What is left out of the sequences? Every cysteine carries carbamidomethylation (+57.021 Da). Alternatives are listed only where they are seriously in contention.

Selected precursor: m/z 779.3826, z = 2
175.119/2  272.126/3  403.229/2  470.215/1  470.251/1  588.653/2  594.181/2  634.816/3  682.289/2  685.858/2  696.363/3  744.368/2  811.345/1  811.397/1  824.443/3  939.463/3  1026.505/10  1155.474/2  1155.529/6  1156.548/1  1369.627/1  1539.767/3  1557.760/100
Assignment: STTLESDKYVCVR, 0.99
Modified residues: only the fixed ones
Chemical formula: C65H108N18O24S
Calculated mass: 1556.7505 Da
Share of listed intensity explained: 84%
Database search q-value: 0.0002
Residues the ladder does not order: S1-T3, Y9-V12
Peak labels:
  1557.760 precursor
  1026.505 y8
  1155.529 y9
  272.126 b3-H2O
  634.816 y10^2
  824.443 y6
  939.463 y7
  696.363 y5
  175.119 y1

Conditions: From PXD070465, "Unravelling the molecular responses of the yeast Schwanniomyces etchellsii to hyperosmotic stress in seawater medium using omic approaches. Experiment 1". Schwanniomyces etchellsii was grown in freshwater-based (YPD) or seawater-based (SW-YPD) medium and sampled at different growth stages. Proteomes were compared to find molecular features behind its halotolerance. The proteins underwent trypsin digestion. Acquisition instrument: TripleTOF 6600+.